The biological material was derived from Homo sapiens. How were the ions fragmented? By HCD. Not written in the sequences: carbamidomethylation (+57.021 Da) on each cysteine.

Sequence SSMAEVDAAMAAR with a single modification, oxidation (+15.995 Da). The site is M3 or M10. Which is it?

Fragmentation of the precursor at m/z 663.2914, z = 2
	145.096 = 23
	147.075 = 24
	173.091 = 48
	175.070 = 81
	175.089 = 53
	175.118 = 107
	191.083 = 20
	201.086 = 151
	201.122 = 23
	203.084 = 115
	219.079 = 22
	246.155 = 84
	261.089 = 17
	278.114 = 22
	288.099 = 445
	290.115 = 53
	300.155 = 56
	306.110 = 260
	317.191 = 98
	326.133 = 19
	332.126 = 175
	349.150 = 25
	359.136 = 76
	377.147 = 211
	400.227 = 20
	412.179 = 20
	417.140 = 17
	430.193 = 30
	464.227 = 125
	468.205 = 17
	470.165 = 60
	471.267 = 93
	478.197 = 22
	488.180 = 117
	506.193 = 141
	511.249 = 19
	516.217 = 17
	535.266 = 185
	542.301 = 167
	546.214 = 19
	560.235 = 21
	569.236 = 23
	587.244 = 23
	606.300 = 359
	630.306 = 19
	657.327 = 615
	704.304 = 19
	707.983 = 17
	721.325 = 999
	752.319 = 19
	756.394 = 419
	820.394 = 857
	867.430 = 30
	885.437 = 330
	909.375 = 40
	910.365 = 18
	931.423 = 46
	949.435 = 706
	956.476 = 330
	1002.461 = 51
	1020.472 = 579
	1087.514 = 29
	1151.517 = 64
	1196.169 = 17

It sits on M10: SSMAEVDAAM[Oxidation]AAR. Localization to M10 is in line with y7 at 721.325, y8 at 820.394 and y9 at 949.435; localization to M3 is not.

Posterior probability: 99%
Peak assignments:
721.325  y7
820.394  y8
949.435  y9
657.327  y7-CH4SO
1020.472  y10
288.099  b3-H2O
756.394  y8-CH4SO
606.300  y6
956.476  y10-CH4SO
885.437  y9-CH4SO
306.110  b3
377.147  b4
535.266  y5
332.126  MAE internal
542.301  y6-CH4SO
201.086  AE internal
506.193  b5
464.227  y4
488.180  b5-H2O
203.084  MA internal
175.118  y1
317.191  y3
471.267  y5-CH4SO
246.155  y2
175.070  b2
359.136  b4-H2O
1151.517  y11
300.155  AEV internal
290.115  SMA internal
175.089  MA-CO internal
1002.461  y10-H2O
173.091  AE-CO internal
931.423  y9-H2O
1087.514  y11-CH4SO
349.150  a4
147.075  a2
587.244  b6-H2O
478.197  a5
278.114  a3
219.079  SM internal
191.083  SM-CO internal
400.227  y4-CH4SO
704.304  y7-NH3